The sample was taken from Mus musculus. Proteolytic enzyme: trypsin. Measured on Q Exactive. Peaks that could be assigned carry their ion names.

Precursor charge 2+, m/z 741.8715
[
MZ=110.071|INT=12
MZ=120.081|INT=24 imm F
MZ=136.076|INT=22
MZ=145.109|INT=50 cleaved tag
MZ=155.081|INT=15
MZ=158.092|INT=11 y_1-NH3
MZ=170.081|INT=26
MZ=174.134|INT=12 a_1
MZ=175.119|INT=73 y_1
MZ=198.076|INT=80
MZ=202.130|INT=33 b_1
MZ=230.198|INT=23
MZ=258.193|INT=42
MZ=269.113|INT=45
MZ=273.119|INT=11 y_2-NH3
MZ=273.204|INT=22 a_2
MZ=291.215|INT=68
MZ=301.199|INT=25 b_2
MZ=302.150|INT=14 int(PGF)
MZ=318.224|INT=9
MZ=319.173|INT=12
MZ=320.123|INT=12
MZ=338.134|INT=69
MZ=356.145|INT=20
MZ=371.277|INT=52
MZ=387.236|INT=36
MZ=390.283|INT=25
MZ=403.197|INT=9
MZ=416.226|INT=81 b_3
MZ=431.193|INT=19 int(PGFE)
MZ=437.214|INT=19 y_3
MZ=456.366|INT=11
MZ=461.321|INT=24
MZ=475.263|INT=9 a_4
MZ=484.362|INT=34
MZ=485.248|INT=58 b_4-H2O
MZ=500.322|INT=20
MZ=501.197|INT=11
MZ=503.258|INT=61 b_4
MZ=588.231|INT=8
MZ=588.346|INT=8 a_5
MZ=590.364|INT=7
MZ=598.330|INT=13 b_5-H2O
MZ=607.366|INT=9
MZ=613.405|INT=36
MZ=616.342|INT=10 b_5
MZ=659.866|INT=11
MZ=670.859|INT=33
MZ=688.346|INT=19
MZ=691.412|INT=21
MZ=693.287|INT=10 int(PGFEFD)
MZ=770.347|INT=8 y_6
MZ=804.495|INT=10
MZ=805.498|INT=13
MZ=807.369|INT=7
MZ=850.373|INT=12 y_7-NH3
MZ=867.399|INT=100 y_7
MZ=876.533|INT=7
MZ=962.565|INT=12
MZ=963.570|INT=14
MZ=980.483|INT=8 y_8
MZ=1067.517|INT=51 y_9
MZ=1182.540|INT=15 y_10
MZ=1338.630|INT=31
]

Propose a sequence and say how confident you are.
[iTRAQ4plex]-GVDSIPGFEFDR, confident